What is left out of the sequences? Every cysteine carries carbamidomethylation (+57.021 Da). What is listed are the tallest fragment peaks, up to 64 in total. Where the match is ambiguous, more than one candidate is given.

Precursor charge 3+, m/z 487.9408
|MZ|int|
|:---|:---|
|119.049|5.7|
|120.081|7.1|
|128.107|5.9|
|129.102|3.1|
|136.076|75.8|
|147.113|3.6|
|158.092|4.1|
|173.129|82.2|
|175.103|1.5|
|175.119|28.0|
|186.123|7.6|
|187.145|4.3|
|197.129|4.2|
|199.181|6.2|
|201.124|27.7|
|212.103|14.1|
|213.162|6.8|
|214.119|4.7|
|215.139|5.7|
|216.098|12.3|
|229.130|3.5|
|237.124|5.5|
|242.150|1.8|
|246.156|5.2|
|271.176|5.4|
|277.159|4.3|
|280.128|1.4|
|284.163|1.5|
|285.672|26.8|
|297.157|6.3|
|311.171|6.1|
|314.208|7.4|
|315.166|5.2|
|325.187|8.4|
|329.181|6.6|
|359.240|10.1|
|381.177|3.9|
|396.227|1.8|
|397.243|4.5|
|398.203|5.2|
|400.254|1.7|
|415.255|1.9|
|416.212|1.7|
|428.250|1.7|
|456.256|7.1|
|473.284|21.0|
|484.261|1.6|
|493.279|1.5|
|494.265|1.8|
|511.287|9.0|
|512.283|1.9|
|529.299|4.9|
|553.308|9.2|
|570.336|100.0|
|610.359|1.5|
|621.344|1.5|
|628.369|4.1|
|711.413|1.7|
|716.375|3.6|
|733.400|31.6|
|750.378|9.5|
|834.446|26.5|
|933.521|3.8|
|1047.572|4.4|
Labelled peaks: 136.076 is Imm-Y; 158.092 is y1-NH3; 173.129 is a2; 175.119 is y1; 186.123 is internal NV-CO; 187.145 is internal LT-CO; 197.129 is internal LT-H2O; 201.124 is b2; 212.103 is internal PN; 214.119 is internal NV; 215.139 is internal LT; 216.098 is internal TN; 229.130 is y2-NH3; 246.156 is y2; 277.159 is y5-NH3^2+; 285.672 is y5^2+; 297.157 is internal TNV-H2O; 311.171 is internal LTN-H2O; 314.208 is b3; 315.166 is internal TNV; 325.187 is internal PNL; 329.181 is internal LTN; 359.240 is y3; 396.227 is internal PNLA; 397.243 is b4-H2O; 415.255 is b4; 416.212 is internal TNVT; 428.250 is internal LTNV; 456.256 is y4-NH3; 473.284 is y4; 511.287 is b5-H2O; 529.299 is b5; 553.308 is y5-NH3; 570.336 is y5; 610.359 is b6-H2O; 628.369 is b6; 716.375 is y6-NH3; 733.400 is y6; 834.446 is y7; 933.521 is y8
Suggested sequence: SILTNVTYPNLAR
Probability: 99%
Modified residues: none | Elemental formula: C65H108N18O20 | Calculated monoisotopic mass: 1460.7987 Da

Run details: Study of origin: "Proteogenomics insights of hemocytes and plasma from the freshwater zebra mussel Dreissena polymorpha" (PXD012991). The biological source of the sample is Dreissena polymorpha. The peptides result from digestion with trypsin. Note that the instrument was Q Exactive.